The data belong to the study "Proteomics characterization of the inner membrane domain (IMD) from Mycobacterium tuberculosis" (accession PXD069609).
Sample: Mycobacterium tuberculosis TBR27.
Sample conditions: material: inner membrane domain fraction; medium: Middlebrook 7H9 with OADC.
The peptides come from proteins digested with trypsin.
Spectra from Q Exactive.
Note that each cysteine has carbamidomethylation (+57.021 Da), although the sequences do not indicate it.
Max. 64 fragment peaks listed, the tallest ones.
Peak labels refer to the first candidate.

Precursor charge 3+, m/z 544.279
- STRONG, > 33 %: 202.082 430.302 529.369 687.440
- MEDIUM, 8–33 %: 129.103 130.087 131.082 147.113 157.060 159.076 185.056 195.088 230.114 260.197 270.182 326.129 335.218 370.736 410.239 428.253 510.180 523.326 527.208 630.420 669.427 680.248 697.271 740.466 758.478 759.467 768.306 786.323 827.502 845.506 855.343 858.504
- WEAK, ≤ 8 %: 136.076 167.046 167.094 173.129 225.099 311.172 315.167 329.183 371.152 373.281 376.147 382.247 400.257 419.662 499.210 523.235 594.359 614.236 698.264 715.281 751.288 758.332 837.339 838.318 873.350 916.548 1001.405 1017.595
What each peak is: 129.103 y1-H2O, 130.087 y1-NH3, 131.082 internal AS-CO, 147.113 y1, 159.076 internal AS, 167.094 internal GH-CO, 185.056 b2-NH3, 195.088 internal GH, 202.082 b2, 225.099 internal HS, 230.114 internal ASA, 260.197 y2, 270.182 internal VGL, 315.167 internal GTVG, 326.129 internal MGH, 329.183 internal AGTV, 335.218 y7-H2O++, 370.736 y8-H2O++, 373.281 y3, 430.302 y4, 499.210 a5, 510.180 b5-NH3, 527.208 b5, 529.369 y5, 614.236 b6, 630.420 y6, 669.427 y7-H2O, 687.440 y7, 697.271 b7-H2O, 698.264 b7-H2O iso1, 715.281 b7, 740.466 y8-H2O, 758.332 a8, 758.478 y8, 768.306 b8-H2O, 786.323 b8, 827.502 y9-H2O, 845.506 y9, 855.343 b9-H2O, 873.350 b9, 916.548 y10, 1001.405 b11, 1017.595 y11
Putative peptide: SNMGHSTASAGTVGLIK [very high]
Mods: none; Molecular formula: C67H115N21O24S; Matched intensity: 82%; Bond coverage: 13 of 16; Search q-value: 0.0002; Neutral mass: 1629.815 Da